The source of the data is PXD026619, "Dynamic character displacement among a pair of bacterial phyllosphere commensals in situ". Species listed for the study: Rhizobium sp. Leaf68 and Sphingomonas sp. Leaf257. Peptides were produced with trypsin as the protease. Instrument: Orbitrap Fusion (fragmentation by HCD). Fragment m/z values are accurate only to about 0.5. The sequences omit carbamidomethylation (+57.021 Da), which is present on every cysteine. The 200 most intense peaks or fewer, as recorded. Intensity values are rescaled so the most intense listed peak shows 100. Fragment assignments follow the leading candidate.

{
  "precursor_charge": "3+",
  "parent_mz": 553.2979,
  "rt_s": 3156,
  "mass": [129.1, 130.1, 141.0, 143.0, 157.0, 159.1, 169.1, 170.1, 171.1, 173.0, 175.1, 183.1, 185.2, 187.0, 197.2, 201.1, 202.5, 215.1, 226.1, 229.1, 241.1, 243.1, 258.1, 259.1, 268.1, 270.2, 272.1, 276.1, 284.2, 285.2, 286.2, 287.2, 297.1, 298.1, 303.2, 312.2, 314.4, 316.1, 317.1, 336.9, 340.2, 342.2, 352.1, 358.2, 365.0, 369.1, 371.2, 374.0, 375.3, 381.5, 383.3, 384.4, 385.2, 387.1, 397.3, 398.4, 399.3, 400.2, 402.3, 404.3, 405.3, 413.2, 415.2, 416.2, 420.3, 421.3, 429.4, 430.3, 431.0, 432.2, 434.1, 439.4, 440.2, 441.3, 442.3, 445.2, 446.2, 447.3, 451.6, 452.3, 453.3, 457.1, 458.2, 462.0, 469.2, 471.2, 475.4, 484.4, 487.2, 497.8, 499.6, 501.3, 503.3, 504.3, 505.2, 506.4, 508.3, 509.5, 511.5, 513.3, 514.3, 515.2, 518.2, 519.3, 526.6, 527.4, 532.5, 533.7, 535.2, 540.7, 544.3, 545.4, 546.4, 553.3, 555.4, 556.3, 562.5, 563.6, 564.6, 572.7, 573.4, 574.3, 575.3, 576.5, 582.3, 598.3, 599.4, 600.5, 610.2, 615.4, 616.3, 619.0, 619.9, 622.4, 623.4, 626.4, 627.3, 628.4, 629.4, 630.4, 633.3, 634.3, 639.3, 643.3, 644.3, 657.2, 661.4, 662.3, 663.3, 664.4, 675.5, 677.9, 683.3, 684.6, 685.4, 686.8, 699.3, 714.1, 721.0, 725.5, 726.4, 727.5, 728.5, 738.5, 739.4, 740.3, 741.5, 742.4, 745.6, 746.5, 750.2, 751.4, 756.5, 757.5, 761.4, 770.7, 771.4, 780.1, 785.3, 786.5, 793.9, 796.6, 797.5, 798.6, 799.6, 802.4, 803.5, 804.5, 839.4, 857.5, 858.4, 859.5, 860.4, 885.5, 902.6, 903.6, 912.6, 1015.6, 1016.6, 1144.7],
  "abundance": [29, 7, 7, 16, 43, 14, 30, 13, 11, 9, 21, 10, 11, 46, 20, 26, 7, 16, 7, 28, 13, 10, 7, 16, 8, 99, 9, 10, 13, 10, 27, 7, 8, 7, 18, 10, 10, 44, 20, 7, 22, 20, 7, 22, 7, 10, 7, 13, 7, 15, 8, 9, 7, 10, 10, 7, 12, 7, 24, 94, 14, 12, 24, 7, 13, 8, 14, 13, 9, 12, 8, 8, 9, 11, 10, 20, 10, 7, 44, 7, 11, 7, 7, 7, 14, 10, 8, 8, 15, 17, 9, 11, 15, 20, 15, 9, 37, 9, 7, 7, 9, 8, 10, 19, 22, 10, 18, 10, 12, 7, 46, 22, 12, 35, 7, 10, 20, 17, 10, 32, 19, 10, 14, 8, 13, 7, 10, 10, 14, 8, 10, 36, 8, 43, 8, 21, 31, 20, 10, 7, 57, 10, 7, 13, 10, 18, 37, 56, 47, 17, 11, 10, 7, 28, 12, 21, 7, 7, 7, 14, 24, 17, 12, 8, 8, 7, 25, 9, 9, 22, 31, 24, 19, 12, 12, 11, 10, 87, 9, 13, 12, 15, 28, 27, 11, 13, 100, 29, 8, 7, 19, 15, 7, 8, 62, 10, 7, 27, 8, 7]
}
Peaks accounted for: 303.2 y2 +RK | 404.3 y3 +T | 519.3 y4 +D | 633.3 y5 +N | 746.5 y6 +I | 803.5 y7 +G | 402.3 y7(2+) | 902.6 y8 +V | 451.6 y8(2+) | 1015.6 y9 +I | 508.3 y9(2+) | 1144.7 y10 +E | 572.7 y10(2+) | 622.4 y11(2+) +V | 780.1 y14(2+) +GEE | 157.0 b2 +VG | 286.2 b3 +E | 415.2 b4 +E | 514.3 b5 +V | 643.3 b6 +E | 912.6 b9 +IVG | 513.3 b10(2+) +I | 616.3 y5-NH3 | 885.5 y8-NH3 | 268.1 b3-H2O | 619.0 b12-H2O(2+) | 129.1 a2 or y1-H2O | 501.3 y4-H2O or y13(3+) | 756.5 b14(2+) or b7 | 405.3 y3 M+1 | 416.2 b4 M+1 | 634.3 y5 M+1 | 804.5 y7 M+1 | 903.6 y8 M+1 | 1016.6 y9 M+1
Sequences that fit:
  VGEEVEIVGINDTRK [99%]
Modified residues: none; Calculated mass: 1656.8683 Da; Mass error: +2.2 ppm; Share of listed intensity explained: 30%; Neutral mass: 1656.872 Da